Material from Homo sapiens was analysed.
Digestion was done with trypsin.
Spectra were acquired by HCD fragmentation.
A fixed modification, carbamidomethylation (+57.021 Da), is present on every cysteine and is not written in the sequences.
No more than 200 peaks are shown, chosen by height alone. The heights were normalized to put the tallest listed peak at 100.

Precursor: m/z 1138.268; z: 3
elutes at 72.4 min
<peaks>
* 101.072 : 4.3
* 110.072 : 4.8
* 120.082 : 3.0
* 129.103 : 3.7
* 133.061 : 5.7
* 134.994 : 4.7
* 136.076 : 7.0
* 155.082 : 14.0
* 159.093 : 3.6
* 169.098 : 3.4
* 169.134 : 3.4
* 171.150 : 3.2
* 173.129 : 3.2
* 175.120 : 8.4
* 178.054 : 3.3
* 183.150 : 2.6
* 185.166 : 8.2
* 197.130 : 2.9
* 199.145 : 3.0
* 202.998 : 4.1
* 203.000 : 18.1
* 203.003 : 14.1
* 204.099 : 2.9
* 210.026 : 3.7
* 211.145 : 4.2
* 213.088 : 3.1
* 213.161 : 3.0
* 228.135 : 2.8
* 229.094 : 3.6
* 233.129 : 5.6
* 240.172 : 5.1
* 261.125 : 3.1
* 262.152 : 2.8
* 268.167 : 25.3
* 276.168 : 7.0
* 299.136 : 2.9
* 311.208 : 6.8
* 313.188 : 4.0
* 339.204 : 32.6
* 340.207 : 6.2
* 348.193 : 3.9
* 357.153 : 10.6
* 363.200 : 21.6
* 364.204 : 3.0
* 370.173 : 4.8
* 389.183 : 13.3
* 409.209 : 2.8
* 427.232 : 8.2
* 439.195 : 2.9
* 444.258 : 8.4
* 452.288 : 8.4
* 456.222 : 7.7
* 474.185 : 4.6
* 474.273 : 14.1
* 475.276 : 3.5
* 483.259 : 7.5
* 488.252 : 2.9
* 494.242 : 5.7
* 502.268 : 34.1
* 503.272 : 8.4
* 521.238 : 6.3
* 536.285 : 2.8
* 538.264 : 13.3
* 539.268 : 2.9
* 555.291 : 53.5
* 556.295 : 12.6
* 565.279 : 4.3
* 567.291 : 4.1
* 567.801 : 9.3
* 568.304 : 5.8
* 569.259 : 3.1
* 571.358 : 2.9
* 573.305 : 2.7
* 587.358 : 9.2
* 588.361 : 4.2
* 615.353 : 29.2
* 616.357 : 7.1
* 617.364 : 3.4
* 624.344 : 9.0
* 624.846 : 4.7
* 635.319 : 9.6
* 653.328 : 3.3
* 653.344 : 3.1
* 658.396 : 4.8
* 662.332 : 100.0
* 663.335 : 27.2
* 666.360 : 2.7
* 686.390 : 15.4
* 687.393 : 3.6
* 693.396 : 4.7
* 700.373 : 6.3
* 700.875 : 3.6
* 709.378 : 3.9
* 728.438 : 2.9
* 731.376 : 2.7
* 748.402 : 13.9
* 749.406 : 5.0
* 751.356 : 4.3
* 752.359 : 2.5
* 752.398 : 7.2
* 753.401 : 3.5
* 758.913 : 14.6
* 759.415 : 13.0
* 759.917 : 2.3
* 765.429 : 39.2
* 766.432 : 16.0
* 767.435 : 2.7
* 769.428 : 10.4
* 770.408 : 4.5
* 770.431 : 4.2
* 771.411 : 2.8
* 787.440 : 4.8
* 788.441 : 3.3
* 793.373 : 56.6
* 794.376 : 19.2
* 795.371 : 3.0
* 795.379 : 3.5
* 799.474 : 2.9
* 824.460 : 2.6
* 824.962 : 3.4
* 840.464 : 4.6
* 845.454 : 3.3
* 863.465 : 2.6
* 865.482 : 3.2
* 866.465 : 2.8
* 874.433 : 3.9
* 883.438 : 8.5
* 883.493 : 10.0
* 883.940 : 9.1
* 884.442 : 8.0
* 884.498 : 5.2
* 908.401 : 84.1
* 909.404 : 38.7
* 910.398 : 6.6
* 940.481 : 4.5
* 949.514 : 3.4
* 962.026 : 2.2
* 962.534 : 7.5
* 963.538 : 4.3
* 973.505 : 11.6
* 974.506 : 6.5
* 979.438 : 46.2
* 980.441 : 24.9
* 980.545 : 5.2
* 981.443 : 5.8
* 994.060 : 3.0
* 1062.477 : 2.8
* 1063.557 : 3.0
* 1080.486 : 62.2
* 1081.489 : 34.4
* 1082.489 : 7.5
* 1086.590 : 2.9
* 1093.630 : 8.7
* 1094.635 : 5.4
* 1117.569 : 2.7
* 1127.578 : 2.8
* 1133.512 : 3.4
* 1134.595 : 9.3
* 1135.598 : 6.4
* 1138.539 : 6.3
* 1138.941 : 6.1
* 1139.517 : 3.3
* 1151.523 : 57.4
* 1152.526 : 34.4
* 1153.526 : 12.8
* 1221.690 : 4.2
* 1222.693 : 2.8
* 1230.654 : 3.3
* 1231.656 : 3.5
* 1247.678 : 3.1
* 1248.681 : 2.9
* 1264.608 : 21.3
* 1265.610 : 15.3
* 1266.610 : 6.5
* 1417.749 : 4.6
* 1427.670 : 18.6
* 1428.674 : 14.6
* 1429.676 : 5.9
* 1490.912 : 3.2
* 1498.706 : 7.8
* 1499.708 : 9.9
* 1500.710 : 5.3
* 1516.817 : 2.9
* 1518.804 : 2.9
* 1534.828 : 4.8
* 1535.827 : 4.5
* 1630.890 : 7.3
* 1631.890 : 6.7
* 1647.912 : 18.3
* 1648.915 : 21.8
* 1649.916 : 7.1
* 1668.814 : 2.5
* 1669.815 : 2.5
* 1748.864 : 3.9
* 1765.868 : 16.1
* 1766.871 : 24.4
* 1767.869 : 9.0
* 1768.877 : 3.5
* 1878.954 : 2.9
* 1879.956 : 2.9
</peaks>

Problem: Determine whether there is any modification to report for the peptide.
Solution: Negative.

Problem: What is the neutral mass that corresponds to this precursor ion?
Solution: Result 3411.782 Da; calc: (m/z − 1.00728) × 3.

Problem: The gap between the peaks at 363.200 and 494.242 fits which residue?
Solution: The two peaks differ by 131.042; this matches methionine (M), residue mass 131.040.

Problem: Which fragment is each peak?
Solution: 175.120 (y1 +R), 276.168 (y2 +T), 363.200 (y3 +S), 494.242 (y4 +M), 565.279 (y5 +A), 662.332 (y6 +P), 793.373 (y7 +M), 908.401 (y8 +D), 979.438 (y9 +A), 1080.486 (y10 +T), 1151.523 (y11 +A), 1264.608 (y12 +L), 1427.670 (y13 +Y), 1498.706 (y14 +A), 1668.814 (y16 +GL), 1765.868 (y17 +P), 883.438 (y17 2+), 1878.954 (y18 +L), 199.145 (b2 +VV), 313.188 (b3 +N), 427.232 (b4 +N), 555.291 (b5 +Q), 765.429 (b7 +PL), 949.514 (b9 +PS), 1063.557 (b10 +N), 1134.595 (b11 +A), 1247.678 (b12 +L), 1534.828 (b15 +STV), 1647.912 (b16 +L), 1062.477 (y10-H2O), 1133.512 (y11-H2O), 874.433 (y17-H2O 2+), 538.264 (b5-NH3), 635.319 (b6-NH3), 748.402 (b7-NH3), 845.454 (b8-NH3), 1117.569 (b11-NH3), 1230.654 (b12-NH3), 1417.749 (b14-H2O), 1516.817 (b15-H2O), 1630.890 (b16-NH3), 171.150 (a2), 155.082 (internal PG), 169.098 (internal PA), 183.150 (internal PL-CO), 185.166 (internal VL-CO), 211.145 (internal PL), 213.161 (internal VL), 229.094 (internal NN), 268.167 (internal LPG), 299.136 (internal PSN), 339.204 (internal QPL), 348.193 (internal LAY), 357.153 (internal NNQ), 370.173 (internal PSNA), 456.222 (internal VNNQ), 483.259 (internal PSNAL), 502.268 (internal PGLAY), 615.353 (internal PGLAYL), 101.072 (imm Q), 136.076 (imm Y), 340.207 (internal QPL M+1), 364.204 (y3 M+1), 503.272 (internal PGLAY M+1), 539.268 (b5-NH3 M+1), 556.295 (b5 M+1), 616.357 (internal PGLAYL M+1), 617.364 (internal PGLAYL M+2), 663.335 (y6 M+1), 749.406 (b7-NH3 M+1), 766.432 (b7 M+1), 767.435 (b7 M+2), 794.376 (y7 M+1), 795.379 (y7 M+2), 883.940 (y17 2+ M+1), 884.442 (y17 2+ M+2), 909.404 (y8 M+1), 980.441 (y9 M+1), 981.443 (y9 M+2), 1081.489 (y10 M+1), 1082.489 (y10 M+2), 1135.598 (b11 M+1), 1152.526 (y11 M+1), 1153.526 (y11 M+2), 1231.656 (b12-NH3 M+1), 1248.681 (b12 M+1), 1265.610 (y12 M+1), 1266.610 (y12 M+2), 1428.674 (y13 M+1), 1429.676 (y13 M+2), 1499.708 (y14 M+1), 1500.710 (y14 M+2), 1535.827 (b15 M+1), 1631.890 (b16-NH3 M+1), 1648.915 (b16 M+1), 1649.916 (b16 M+2), 1669.815 (y16 M+1), 1766.871 (y17 M+1), 1767.869 (y17 M+2), 1768.877 (y17 M+3), 1879.956 (y18 M+1)

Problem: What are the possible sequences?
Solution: {"VVNNQPLPSNALSTVLPGLAYLATADMPAMSTR": 0.99}

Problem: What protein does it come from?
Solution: Sarcoma antigen 1 (SAGE1, Q9NXZ1), residues 352 to 384.

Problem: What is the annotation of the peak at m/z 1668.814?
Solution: m/z 1668.814 is due to y16, that is, the last 16 residues (GLAYLATADMPAMSTR), charge 1+.

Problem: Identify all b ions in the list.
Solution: b2, b3, b4, b5, b7, b9, b10, b11, b12, b15 and b16.